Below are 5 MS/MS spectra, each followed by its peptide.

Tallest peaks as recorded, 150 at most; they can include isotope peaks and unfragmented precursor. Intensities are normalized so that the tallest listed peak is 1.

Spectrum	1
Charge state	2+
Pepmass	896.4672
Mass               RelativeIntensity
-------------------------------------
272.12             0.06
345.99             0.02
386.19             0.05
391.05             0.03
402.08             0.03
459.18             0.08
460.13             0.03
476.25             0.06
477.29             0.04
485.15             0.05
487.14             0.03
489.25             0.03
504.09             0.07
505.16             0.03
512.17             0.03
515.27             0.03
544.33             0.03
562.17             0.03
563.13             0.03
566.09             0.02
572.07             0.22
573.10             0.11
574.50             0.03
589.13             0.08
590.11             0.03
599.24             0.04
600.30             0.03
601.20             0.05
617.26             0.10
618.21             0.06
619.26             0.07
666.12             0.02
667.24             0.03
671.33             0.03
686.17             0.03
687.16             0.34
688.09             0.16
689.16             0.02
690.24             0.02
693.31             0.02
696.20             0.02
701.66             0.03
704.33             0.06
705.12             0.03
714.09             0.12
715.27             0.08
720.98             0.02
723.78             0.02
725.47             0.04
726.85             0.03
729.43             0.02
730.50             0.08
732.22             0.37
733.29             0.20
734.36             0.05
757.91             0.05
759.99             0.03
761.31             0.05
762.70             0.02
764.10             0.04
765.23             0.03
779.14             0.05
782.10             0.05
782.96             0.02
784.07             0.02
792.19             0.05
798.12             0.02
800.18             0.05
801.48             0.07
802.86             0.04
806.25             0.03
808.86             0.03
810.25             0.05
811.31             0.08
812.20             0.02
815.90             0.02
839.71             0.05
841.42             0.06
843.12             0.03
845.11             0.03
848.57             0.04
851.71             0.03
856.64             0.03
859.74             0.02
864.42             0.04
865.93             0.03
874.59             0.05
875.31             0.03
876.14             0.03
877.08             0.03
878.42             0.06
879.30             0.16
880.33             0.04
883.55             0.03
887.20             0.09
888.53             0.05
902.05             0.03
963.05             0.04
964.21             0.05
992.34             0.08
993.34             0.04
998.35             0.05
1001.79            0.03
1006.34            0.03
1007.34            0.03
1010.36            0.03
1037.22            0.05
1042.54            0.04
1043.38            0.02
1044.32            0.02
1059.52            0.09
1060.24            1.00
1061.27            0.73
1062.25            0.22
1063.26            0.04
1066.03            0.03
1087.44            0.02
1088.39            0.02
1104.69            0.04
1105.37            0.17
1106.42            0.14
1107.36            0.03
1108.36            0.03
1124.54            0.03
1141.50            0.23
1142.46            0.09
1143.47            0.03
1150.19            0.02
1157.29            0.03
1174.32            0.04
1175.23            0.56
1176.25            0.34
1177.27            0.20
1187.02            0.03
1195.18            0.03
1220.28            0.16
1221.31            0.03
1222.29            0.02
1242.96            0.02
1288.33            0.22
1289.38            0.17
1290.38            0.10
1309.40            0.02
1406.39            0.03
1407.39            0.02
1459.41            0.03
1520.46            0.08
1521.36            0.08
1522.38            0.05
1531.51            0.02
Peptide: LGYGLLDPYLN[Deamidated]SVNPR - 98%
Peak labels: 485.15 -> y4, 572.07 -> y5 +S, 687.16 -> y6 +N[Deamidated], 800.18 -> y7 +L, 1060.24 -> y9 +PY, 1175.23 -> y10 +D, 1288.33 -> y11 +L, 391.05 -> b4, 504.09 -> b5 +L, 617.26 -> b6 +L, 732.22 -> b7 +D, 992.34 -> b9 +PY, 1105.37 -> b10 +L, 1220.28 -> b11 +N[Deamidated], 1520.46 -> b14 +SVN, 1157.29 -> y10-H2O, 714.09 -> b7-H2O, 1087.44 -> b10-H2O, 589.13 -> a6, 811.31 -> b8-H2O or y14²⁺, 887.20 -> p-H2O²⁺, 505.16 -> b5+i, 573.10 -> y5+i, 688.09 -> y6+i, 733.29 -> b7+i, 993.34 -> b9+i, 1061.27 -> y9+i, 1106.42 -> b10+i, 1176.25 -> y10+i, 1221.31 -> b11+i, 1521.36 -> b14+i

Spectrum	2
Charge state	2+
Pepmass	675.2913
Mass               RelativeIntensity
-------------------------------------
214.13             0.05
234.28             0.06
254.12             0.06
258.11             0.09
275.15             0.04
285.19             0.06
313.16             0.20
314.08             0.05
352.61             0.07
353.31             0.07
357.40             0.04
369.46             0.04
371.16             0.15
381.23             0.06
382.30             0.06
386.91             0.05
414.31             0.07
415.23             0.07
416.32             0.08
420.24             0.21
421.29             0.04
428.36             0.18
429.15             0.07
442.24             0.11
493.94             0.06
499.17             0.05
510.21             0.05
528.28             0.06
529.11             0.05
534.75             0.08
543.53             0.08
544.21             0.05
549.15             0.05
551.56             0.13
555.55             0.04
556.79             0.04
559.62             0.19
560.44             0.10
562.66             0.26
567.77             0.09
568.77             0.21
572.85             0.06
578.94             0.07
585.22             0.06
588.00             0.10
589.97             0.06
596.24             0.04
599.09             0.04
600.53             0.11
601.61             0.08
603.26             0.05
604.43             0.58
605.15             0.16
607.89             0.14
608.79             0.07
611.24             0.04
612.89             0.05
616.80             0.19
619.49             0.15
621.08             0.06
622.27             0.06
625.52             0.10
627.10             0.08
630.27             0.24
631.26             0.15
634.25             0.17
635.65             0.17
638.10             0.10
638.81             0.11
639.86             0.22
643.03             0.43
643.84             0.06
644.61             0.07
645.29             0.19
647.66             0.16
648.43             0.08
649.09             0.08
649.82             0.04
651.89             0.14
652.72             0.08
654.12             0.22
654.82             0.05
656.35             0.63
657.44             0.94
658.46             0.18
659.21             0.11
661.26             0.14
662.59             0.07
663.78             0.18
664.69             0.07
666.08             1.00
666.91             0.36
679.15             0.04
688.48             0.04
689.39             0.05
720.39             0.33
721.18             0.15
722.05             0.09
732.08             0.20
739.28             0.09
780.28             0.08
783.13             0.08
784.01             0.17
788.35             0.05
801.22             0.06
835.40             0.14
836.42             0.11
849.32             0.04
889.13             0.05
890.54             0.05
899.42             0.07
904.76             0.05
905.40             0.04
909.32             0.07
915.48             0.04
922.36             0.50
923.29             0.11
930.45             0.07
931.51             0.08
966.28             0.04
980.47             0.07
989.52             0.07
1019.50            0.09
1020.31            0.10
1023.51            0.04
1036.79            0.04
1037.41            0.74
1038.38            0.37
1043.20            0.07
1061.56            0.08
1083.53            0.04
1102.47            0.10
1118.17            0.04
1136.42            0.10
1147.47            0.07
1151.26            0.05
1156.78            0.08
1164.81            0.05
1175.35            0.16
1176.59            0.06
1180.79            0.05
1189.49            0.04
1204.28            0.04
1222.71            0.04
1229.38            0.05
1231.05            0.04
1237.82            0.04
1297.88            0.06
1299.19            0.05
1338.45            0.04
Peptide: AAAVDSN[Deamidated]GNEMNR - 98%
Peak labels: 420.24 -> y3 +MNR, 720.39 -> y6 +GNE, 835.40 -> y7 +N[Deamidated], 922.36 -> y8 +S, 1037.41 -> y9 +D, 1136.42 -> y10 +V, 568.77 -> y10²⁺, 604.43 -> y11²⁺ +A, 639.86 -> y12²⁺ +A, 214.13 -> b3 +AAA, 313.16 -> b4 +V, 428.36 -> b5 +D, 630.27 -> b7 +SN[Deamidated], 930.45 -> b10 +GNE, 1061.56 -> b11 +M, 1175.35 -> b12 +N, 645.29 -> y5-H2O, 905.40 -> y8-NH3, 1189.49 -> y11-H2O, 285.19 -> a4, 666.08 -> p-H2O²⁺, 421.29 -> y3+i, 923.29 -> y8+i, 1038.38 -> y9+i

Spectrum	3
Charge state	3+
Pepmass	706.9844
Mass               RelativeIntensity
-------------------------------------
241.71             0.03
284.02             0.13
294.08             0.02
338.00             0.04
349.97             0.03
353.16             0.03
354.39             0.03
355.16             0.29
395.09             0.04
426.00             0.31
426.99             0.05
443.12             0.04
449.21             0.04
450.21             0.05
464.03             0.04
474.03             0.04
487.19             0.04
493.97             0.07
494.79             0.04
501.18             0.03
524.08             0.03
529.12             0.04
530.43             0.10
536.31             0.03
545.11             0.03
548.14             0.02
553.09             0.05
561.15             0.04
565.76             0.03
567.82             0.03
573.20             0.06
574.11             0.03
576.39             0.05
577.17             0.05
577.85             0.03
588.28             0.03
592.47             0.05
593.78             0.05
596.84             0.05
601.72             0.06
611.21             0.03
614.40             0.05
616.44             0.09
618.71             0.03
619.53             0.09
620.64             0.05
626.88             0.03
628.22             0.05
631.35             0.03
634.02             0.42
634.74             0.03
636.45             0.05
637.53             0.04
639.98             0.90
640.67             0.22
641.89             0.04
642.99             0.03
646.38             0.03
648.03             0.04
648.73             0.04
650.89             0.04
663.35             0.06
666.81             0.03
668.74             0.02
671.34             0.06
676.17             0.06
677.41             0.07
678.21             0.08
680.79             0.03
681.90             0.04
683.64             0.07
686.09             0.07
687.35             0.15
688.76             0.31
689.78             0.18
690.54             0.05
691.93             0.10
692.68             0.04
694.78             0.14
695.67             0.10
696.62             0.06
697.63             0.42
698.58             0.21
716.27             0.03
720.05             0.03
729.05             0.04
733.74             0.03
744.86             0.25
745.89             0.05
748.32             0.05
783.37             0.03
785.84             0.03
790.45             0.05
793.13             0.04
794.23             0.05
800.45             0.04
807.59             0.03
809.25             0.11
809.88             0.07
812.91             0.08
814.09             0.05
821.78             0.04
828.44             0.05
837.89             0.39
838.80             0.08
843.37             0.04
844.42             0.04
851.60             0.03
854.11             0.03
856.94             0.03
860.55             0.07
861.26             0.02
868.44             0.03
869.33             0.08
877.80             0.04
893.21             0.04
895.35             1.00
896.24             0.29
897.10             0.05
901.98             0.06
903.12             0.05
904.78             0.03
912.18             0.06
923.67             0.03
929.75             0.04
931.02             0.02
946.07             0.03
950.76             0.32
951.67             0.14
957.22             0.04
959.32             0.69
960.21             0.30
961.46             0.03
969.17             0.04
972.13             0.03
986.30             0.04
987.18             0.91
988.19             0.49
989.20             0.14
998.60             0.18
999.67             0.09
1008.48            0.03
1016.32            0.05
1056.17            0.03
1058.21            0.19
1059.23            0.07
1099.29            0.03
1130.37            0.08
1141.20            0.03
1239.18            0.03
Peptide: SLQDGEDVEFTVEHADNGR via the M+1 peak - 98%
Peak labels: 998.60 -> y9, 687.35 -> y12²⁺ +VEF, 744.86 -> y13²⁺ +D, 809.25 -> y14²⁺ +E, 837.89 -> y15²⁺ +G, 895.35 -> y16²⁺ +D, 959.32 -> y17²⁺ +Q, 639.98 -> y17³⁺, 501.18 -> b5, 999.67 -> y9+i

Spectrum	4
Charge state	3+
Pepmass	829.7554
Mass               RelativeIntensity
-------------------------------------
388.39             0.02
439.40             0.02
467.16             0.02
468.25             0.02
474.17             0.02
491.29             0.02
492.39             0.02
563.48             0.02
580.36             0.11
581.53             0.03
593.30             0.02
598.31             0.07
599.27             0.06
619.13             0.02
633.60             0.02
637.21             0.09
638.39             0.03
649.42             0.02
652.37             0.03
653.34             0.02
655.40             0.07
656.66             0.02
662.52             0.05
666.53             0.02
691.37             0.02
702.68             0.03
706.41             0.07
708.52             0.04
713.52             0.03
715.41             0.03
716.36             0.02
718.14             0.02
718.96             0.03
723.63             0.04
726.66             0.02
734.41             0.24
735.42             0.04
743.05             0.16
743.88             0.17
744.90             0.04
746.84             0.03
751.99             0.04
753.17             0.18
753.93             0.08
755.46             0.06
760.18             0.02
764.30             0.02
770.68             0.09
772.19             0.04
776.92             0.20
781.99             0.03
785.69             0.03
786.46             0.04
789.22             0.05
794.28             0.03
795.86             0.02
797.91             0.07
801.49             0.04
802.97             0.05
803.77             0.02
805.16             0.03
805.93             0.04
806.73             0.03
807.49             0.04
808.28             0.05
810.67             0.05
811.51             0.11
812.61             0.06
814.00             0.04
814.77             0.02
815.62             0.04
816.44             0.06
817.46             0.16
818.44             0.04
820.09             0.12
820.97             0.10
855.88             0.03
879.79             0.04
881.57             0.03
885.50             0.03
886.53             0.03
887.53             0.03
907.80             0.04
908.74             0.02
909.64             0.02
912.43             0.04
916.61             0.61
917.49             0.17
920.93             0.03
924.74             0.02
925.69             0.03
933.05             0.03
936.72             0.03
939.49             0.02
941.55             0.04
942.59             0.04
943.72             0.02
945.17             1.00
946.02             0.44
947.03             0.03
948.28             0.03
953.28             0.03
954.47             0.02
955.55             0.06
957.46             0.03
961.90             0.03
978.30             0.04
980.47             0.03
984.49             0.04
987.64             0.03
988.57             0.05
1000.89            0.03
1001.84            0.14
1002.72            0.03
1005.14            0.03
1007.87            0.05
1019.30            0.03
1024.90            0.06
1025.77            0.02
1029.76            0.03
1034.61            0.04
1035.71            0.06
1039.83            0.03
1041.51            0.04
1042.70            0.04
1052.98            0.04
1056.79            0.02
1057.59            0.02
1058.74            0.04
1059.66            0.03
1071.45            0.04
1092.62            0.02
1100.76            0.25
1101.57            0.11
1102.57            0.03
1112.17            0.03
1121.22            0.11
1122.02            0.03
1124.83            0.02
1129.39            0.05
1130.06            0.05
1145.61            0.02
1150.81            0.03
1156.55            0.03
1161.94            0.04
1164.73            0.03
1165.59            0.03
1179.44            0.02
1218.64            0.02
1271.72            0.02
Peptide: ASAGPTLGPPWQRPENGYFVDVK via the M+1 peak - 98%
Peak labels: 770.68 -> y6, 941.55 -> y8 +NG, 916.61 -> y15²⁺, 945.17 -> y16²⁺ +G, 1001.84 -> y17²⁺ +L, 1100.76 -> y19²⁺ +PT, 753.17 -> y20³⁺ +G, 776.92 -> y21³⁺ +A, 598.31 -> b7, 655.40 -> b8 +G, 1121.22 -> b21²⁺, 580.36 -> b7-H2O, 734.41 -> b9-H2O or y19³⁺, 581.53 -> b7-H2O+i

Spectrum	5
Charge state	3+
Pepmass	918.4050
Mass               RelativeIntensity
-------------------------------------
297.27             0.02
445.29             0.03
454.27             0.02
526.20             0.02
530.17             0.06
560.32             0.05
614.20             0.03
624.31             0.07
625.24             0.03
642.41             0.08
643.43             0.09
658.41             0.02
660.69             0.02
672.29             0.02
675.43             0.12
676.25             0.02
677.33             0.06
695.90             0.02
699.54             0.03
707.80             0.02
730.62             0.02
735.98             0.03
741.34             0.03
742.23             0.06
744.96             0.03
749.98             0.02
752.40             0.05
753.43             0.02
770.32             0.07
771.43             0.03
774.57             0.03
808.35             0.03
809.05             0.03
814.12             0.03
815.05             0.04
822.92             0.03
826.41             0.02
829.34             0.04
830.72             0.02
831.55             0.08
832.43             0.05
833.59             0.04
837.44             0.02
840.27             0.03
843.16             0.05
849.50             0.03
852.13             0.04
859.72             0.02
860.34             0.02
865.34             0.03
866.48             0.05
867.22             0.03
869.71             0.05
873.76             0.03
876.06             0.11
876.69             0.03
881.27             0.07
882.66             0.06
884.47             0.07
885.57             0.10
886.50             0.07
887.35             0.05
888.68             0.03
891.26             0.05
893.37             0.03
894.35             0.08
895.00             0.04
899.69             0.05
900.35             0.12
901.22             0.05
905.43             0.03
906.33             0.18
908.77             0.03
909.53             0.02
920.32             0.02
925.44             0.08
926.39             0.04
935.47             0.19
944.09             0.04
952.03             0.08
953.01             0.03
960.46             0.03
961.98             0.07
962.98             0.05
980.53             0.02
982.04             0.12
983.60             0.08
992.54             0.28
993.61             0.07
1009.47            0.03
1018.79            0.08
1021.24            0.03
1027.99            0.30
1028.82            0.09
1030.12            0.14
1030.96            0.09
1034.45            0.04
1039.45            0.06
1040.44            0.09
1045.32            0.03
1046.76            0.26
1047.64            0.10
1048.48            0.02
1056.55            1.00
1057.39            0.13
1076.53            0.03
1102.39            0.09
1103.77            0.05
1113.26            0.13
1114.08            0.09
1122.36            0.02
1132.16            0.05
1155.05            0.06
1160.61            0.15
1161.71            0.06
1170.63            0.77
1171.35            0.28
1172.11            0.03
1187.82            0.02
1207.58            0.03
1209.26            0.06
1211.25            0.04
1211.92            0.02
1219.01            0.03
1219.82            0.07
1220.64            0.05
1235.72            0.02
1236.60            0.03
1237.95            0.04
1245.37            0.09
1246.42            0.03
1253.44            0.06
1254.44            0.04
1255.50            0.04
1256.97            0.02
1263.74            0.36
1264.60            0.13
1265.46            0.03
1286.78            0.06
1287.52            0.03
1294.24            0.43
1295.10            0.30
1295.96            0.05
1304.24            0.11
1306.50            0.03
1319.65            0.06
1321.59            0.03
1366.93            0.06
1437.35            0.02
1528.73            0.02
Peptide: GAVSVDIGANPSSEGADEDEGVDDQAVK, carrying a sodium ion in place of a proton (+21.982 Da) at an undetermined site - 90%
Peak labels: 445.29 -> y4, 560.32 -> y5 +D, 675.43 -> y6 +D, 960.46 -> y9 +EGV, 1319.65 -> y12 +DED, 935.47 -> y18²⁺, 992.54 -> y19²⁺ +N, 1027.99 -> y20²⁺ +A, 1056.55 -> y21²⁺ +G, 1113.26 -> y22²⁺ +I, 1170.63 -> y23²⁺ +D, 1263.74 -> y25²⁺ +SV, 642.41 -> b7, 770.32 -> b9 +GA, 884.47 -> b10 +N, 1306.50 -> b14, 1245.37 -> b26-H2O²⁺, 1304.24 -> b27²⁺ or y26-H2O²⁺, 676.25 -> y6+i, 771.43 -> b9+i

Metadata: Organism: Ceratopteris richardii. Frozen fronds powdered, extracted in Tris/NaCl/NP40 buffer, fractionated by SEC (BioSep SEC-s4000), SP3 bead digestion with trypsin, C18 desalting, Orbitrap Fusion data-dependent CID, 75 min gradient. Cleavage enzyme: trypsin. For these measurements the instrument was Orbitrap Fusion. Fragment m/z values are accurate only to about 0.5.